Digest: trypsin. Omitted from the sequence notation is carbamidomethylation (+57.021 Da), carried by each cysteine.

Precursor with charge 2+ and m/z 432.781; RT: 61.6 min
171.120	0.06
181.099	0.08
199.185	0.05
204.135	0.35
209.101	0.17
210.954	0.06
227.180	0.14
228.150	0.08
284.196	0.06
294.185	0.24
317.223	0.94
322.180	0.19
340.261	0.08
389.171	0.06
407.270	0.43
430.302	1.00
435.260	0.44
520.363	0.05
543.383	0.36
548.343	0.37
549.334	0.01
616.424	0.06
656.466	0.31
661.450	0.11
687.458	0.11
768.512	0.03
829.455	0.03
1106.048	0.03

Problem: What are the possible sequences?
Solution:
- (-17.03)-QPLLIIGK - confident, 99%

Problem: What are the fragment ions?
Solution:
y2	204.14
y3	317.22
y4	430.30
y5	543.38
y6	656.47
b3	322.18
b4	435.26
b5	548.34
a2	181.10
a3	294.19
IIG internal	284.20
LLI internal	340.26

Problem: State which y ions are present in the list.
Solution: y2, y3, y4, y5 and y6.

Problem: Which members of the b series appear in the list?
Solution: b3, b4 and b5.

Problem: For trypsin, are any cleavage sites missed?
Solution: No.